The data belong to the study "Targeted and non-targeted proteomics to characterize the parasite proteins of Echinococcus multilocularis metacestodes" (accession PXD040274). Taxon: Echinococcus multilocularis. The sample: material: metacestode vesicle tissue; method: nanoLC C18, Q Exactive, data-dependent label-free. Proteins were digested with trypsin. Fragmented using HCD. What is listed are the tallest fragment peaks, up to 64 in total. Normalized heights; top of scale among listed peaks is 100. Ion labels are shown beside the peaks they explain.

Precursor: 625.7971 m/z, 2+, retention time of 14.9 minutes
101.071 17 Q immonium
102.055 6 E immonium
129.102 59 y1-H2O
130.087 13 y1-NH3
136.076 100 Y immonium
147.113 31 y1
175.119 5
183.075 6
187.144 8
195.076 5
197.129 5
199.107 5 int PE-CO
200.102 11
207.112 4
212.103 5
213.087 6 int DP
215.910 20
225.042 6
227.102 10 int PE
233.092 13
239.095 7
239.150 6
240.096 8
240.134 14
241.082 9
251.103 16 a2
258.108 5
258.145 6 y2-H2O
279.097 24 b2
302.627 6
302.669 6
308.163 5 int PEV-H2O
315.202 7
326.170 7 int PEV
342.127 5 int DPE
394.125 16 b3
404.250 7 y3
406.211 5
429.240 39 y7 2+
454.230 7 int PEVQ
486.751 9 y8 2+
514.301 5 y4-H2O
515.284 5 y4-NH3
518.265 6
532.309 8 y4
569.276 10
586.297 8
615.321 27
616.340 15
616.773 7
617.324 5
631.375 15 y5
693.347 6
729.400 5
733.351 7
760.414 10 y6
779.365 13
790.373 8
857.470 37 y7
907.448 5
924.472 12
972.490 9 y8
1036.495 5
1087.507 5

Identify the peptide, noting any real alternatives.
{"YDDPEVQKEK": "99%"}

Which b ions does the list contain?
b2 and b3.